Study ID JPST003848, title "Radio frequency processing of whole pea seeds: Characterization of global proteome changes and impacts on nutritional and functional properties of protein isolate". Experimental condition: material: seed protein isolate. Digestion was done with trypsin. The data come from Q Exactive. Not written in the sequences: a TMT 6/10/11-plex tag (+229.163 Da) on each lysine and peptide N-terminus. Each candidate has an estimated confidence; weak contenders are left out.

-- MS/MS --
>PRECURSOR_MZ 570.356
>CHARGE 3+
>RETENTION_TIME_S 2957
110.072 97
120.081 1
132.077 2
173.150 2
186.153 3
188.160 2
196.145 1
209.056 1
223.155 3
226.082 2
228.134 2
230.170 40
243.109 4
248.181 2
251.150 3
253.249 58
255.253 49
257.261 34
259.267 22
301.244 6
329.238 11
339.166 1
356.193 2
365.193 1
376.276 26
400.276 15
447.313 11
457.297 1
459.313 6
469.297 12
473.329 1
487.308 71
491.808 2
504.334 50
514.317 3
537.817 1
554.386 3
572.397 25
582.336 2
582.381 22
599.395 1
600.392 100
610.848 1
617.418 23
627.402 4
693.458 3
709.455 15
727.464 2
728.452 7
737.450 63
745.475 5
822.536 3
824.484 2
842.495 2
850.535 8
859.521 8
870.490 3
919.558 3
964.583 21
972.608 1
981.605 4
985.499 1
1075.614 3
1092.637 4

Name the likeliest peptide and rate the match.
VASLHLNQLGAK
Probability: 0.99

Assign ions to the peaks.
376.276 y1
447.313 y2
504.334 y3
617.418 y4
745.475 y5
859.521 y6
972.608 y7
329.238 b1
400.276 b2
487.308 b3
600.392 b4
737.450 b5
850.535 b6
964.583 b7
1092.637 b8
728.452 y5-NH3
842.495 y6-NH3
469.297 b3-H2O
582.381 b4-H2O
1075.614 b8-NH3
537.817 b8-H2O²⁺
301.244 a1
459.313 a3
572.397 a4
709.455 a5
822.536 a6
223.155 LH-CO internal
228.134 LN internal
243.109 NQ internal
251.150 LH internal
356.193 LNQ internal
365.193 HLN internal
110.072 Imm-H
230.170 cleaved tag

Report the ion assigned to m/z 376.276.
The peak at m/z 376.276 belongs to y1, i.e. the last residue (K), charge 1+.